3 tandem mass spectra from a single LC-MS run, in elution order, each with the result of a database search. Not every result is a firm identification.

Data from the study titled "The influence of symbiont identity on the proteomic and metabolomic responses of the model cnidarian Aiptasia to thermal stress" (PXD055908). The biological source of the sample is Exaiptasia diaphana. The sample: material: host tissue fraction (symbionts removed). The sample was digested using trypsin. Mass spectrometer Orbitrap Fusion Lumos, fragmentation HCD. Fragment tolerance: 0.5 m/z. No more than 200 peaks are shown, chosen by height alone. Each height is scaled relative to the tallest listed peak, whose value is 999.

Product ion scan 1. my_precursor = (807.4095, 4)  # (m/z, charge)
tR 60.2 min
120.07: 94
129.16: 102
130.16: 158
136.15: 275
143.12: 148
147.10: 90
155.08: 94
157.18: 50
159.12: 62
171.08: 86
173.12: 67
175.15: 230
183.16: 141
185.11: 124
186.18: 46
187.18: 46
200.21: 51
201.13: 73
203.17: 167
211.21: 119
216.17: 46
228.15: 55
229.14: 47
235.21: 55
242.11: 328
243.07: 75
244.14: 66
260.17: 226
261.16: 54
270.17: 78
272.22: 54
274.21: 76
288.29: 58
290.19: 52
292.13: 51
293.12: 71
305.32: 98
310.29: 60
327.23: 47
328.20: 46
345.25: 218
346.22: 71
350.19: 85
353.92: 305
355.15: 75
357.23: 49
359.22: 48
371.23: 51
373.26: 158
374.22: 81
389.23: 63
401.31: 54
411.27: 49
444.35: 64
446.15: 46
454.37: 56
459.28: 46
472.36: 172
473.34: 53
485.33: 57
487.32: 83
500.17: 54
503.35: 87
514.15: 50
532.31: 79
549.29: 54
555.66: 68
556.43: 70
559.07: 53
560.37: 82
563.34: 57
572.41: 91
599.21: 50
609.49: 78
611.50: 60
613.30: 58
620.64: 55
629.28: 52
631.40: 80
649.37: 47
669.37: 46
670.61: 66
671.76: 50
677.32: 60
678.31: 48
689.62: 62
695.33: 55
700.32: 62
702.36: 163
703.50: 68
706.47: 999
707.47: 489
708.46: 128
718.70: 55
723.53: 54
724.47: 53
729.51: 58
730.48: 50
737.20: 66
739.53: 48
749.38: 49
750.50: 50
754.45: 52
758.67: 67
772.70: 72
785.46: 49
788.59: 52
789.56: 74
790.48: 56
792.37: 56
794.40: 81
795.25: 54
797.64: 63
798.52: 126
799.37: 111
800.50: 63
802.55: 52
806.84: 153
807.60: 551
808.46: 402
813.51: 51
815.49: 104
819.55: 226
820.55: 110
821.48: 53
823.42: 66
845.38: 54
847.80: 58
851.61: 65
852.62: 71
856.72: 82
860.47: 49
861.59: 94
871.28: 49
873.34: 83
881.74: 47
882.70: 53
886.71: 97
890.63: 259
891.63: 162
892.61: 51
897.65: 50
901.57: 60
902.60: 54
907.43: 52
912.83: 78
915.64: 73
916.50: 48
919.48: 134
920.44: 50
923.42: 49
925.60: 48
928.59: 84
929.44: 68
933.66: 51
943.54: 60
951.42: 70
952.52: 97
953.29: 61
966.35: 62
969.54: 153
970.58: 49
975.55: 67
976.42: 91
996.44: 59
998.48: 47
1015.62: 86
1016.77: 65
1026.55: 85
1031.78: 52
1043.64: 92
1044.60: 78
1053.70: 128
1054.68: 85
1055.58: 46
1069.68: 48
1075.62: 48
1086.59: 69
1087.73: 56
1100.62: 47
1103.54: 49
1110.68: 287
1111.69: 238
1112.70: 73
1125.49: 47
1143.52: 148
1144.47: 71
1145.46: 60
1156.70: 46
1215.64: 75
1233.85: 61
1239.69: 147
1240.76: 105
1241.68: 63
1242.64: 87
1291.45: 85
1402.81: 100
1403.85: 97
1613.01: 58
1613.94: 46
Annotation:
* 136.15 = imm(Y)
* 157.18 = y1-H2O
* 175.15 = y1
* 185.11 = b2-H2O
* 203.17 = b2
* 242.11 = b3-H2O
* 260.17 = b3
* 288.29 = y2
* 305.32 = y5^2+
* 345.25 = a4
* 353.92 = y6^2+
* 373.26 = b4
* 401.31 = y3
* 472.36 = y4 or b5
* 609.49 = y5
* 706.47 = y6
* 707.47 = y6 isotope
* 819.55 = y7
* 820.55 = y7 isotope
* 856.72 = y15^2+ or b17^2+
* 890.63 = y8
* 891.63 = y8 isotope
* 919.48 = y25^3+ or b26^3+
* 952.52 = y26^3+
* 1053.70 = y9
* 1054.68 = y9 isotope
* 1110.68 = y10
* 1111.69 = y10 isotope
* 1239.69 = y11
* 1240.76 = y11 isotope
* 1402.81 = y12
* 1403.85 = y12 isotope
* 1613.01 = y14
* 1613.94 = y14 isotope
Interpretation: TTGIVMDSGDGVSH[+57.0215]TVPIYEGYALPHAILR
P(correct): 30%
Other contenders: TTGIVMD[+57.0215]SGDGVSHTVPIYEGYALPHAILR (prob. 15%); TTGIVMDSGD[+57.0215]GVSHTVPIYEGYALPHAILR (prob. 15%); TTGIVM[+57.0215]DSGDGVSHTVPIYEGYALPHAILR (prob. 10%)

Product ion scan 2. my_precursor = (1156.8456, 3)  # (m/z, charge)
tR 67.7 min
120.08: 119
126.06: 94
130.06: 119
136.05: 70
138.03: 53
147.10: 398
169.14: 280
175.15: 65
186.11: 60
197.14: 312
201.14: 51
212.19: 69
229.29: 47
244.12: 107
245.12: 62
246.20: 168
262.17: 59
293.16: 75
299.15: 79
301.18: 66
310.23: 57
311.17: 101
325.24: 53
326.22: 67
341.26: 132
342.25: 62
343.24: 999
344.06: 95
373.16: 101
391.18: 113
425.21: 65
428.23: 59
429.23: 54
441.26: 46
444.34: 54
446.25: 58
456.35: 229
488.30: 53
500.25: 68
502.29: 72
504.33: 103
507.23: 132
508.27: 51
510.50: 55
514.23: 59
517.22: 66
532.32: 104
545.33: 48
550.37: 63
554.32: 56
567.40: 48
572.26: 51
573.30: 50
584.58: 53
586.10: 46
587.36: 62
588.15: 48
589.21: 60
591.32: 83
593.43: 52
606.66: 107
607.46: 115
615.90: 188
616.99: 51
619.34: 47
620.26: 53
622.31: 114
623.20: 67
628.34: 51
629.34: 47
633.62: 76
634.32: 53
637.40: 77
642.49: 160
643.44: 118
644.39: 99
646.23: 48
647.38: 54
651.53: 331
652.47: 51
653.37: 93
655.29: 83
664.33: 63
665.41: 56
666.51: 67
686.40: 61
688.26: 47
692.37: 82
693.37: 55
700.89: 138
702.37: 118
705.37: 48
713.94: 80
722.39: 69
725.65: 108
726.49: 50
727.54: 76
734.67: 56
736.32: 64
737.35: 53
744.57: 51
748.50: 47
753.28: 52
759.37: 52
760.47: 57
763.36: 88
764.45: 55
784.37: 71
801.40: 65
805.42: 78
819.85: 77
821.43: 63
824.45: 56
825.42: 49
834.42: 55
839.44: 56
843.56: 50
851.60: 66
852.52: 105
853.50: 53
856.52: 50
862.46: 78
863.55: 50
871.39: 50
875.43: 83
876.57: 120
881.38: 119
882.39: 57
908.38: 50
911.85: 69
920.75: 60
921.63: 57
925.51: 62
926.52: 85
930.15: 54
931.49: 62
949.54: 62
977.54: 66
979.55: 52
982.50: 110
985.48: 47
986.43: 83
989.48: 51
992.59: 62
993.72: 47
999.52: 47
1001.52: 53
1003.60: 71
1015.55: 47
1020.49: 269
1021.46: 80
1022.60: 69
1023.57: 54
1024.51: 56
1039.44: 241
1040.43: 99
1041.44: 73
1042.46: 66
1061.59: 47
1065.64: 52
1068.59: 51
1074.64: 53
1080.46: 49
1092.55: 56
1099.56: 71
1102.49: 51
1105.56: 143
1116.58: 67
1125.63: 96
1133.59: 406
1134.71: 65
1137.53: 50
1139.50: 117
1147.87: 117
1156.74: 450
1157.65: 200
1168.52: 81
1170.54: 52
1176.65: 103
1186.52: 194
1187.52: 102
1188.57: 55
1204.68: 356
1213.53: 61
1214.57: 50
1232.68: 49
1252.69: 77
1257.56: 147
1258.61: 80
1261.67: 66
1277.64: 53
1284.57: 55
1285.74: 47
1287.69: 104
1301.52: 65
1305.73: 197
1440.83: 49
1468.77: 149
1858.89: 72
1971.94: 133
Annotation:
* 120.08 = imm(F)
* 175.15 = y1
* 507.23 = y4
* 508.27 = y4 isotope
* 615.90 = b11^2+
* 622.31 = y5
* 651.53 = b12^2+
* 655.29 = b6-NH3
* 700.89 = b13^2+
* 801.40 = b7
* 824.45 = y7
* 881.38 = y8
* 882.39 = y8 isotope
* 982.50 = y9
* 986.43 = b9-NH3
* 1039.44 = y10
* 1040.43 = y10 isotope
* 1116.58 = b10
* 1168.52 = y11-H2O
* 1176.65 = y22^2+
* 1186.52 = y11
* 1187.52 = y11 isotope
* 1257.56 = y12
* 1258.61 = y12 isotope
* 1301.52 = b12
Interpretation: QTFTGHESDINAVAFFPNSFAFGTGSDDATC[+57.0215]R as its M+1 isotope
P(correct): 98%
Modified residues: carbamidomethylation on C31

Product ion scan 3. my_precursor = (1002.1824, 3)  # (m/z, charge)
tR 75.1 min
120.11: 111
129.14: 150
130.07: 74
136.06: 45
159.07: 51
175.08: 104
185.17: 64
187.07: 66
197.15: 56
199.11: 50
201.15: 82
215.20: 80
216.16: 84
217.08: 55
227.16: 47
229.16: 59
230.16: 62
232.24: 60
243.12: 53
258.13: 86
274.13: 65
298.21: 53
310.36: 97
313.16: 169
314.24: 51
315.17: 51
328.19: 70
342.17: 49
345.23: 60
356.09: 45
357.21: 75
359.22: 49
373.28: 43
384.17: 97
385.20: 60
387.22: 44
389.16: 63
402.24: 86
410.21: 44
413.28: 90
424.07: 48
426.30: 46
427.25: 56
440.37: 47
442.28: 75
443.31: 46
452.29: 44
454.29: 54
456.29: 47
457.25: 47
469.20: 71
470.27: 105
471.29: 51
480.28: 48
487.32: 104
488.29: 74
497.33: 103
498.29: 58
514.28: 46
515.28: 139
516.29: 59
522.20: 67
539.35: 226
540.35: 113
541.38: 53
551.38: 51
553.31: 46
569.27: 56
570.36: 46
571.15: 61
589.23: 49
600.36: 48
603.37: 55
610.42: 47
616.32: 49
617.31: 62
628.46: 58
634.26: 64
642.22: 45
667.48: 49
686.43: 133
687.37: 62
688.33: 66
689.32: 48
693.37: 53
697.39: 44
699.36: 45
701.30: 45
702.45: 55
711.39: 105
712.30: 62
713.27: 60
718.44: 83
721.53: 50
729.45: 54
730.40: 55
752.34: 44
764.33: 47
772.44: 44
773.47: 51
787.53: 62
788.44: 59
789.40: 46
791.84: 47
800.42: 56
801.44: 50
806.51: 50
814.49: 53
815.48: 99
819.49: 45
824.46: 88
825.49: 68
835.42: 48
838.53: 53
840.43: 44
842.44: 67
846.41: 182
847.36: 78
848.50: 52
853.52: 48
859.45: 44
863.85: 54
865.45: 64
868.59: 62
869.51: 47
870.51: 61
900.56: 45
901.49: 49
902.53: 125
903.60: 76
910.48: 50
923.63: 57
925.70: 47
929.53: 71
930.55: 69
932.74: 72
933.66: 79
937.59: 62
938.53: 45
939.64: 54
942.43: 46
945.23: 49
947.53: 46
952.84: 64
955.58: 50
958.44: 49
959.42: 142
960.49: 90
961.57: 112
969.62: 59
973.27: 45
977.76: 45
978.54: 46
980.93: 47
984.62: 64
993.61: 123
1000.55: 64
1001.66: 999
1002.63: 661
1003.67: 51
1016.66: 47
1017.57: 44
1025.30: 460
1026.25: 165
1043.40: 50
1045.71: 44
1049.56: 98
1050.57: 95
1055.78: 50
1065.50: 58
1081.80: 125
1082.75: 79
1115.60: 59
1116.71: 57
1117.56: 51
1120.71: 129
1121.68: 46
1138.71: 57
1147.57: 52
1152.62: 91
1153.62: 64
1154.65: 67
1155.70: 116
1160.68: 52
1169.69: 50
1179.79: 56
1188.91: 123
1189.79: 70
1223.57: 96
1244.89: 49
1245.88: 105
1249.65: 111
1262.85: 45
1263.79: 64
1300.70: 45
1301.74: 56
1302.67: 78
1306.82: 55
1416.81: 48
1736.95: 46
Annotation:
* 120.11 = imm(F)
* 175.08 = y1
* 232.24 = y2
* 274.13 = b3
* 345.23 = y3
* 384.17 = b5-H2O
* 402.24 = b5
* 442.28 = y4
* 515.28 = b6
* 516.29 = b6 isotope
* 539.35 = y5
* 628.46 = b7
* 686.43 = y6
* 687.37 = y6 isotope
* 711.39 = b8-H2O
* 712.30 = b8-H2O isotope
* 729.45 = b8
* 815.48 = y7
* 842.44 = b9
* 902.53 = y8
* 903.60 = y8 isotope
* 937.59 = b10-H2O
* 938.53 = b10-H2O isotope
* 955.58 = b10
* 1025.30 = y18^2+
* 1049.56 = y9
* 1081.80 = y19^2+
* 1249.65 = y11
* 1301.74 = y23^2+
Interpretation: SGEAGIITLIPSKPMC[+57.0215]VEAFSEFPPLGR as its M+1 isotope
P(correct): 99%
Modified residues: carbamidomethylation on C16